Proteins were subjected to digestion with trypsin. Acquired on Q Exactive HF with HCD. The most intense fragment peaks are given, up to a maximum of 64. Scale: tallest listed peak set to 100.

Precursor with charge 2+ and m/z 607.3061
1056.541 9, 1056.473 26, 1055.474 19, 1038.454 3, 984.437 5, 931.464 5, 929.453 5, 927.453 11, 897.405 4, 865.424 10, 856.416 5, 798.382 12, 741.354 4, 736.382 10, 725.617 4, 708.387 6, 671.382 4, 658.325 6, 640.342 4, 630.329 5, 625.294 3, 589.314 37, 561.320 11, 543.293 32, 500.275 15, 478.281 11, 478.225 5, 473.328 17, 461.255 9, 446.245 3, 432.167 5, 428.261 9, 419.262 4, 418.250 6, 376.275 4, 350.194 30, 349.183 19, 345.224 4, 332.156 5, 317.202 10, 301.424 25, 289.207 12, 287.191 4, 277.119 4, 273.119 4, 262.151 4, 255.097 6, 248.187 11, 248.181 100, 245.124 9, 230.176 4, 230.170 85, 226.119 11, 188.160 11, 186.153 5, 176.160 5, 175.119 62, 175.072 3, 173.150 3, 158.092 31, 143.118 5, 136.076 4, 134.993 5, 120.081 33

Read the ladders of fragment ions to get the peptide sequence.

The 2+ precursor ion, m/z 607.3061, has neutral mass 1212.598 Da.

With water plus a proton (19.018) as the starting point, the y ladder from the C-terminus reads:
y1 175.119: +156.101 = R
y2 262.151: +87.032 = S
y3 349.183: +87.032 = S
y4 478.225: +129.042 = E
y5 625.294: +147.069 = F
y ion 897.405: +272.111 = residues not identified by this step
Taking the last y ion from MH+ leaves 316.20 = S with the terminal +229.16

b series, N-terminal end first, starting from the mass of a proton (1.007):
b1 317.202: +316.195 = S with the terminal +229.16
b3 461.255: +144.053 = a gap consistent with G + S
b4 589.314: +128.059 = Q
b5 736.382: +147.068 = F
b6 865.424: +129.042 = E
Beyond the last b ion, up to the whole peptide (MH+, less water): 330.17 = residues not identified by this step

Sequence with mass gaps: [+229.1629]-S<gap 144.053>QFESSR.

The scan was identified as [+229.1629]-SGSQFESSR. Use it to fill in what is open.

144.053: GS, 144.053 by calculation
Calculated mass 1212.594 Da; observed 1212.598 Da.

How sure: high
Marked peaks: {"120.081": "immonium F", "158.092": "y_1-NH3+", "175.119": "y_1+", "230.170": "tag ion", "245.124": "y_2-NH3+", "262.151": "y_2+", "273.119": "int(GSQ)", "289.207": "a_1+", "317.202": "b_1+", "332.156": "y_3-NH3+", "349.183": "y_3+", "461.255": "b_3+", "478.225": "y_4+", "561.320": "a_4+", "589.314": "b_4+", "625.294": "y_5+", "708.387": "a_5+", "736.382": "b_5+", "865.424": "b_6+", "897.405": "y_8+"}